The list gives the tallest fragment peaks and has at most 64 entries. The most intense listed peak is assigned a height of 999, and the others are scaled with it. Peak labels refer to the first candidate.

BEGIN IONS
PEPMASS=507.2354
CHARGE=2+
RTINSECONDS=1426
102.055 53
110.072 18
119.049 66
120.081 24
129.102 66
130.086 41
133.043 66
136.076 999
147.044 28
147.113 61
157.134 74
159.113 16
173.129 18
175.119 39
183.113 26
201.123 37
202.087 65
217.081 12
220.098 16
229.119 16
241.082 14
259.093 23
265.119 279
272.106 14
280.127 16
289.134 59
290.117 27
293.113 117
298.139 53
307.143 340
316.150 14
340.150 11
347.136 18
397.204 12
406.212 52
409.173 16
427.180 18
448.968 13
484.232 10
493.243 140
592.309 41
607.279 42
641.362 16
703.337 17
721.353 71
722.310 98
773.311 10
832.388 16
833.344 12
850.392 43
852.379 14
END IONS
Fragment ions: [(147.113, "y1 +K"), (307.143, "y2 +C[Carbamidomethyl]"), (406.212, "y3 +V"), (493.243, "y4 +S"), (592.309, "y5 +V"), (721.353, "y6 +E"), (850.392, "y7 +E"), (293.113, "b2 +YE"), (129.102, "y1-H2O"), (130.086, "y1-NH3"), (289.134, "y2-H2O"), (290.117, "y2-NH3"), (703.337, "y6-H2O"), (832.388, "y7-H2O"), (265.119, "a2"), (201.123, "int. EV-CO"), (229.119, "int. EV"), (241.082, "int. EE-H2O"), (259.093, "int. EE"), (298.139, "int. EVS-H2O"), (316.150, "int. EVS"), (347.136, "int. SVC[Carbamidomethyl]"), (102.055, "imm(E)"), (133.043, "imm(C(cam))"), (136.076, "imm(Y)")]
Sequences that fit:
* YEEVSVC[Carbamidomethyl]K (99%)
Modifications: carbamidomethylation on C7
Chemical formula: C43H68N10O16S
Calculated monoisotopic mass: 1012.4535 Da
Precursor mass error: +2.7 ppm
Backbone bonds with an ion: 7 of 7
Neutral mass: 1012.456 Da
Order taken from the database: none

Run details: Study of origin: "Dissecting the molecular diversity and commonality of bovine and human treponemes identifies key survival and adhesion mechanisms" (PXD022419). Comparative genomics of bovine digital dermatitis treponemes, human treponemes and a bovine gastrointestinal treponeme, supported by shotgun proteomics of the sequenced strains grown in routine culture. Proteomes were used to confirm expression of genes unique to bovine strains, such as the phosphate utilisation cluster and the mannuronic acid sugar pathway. Recorded for this sample: organism: Treponema pedis; material: cell pellet. Proteolysis was carried out with trypsin. Acquired on Q Exactive.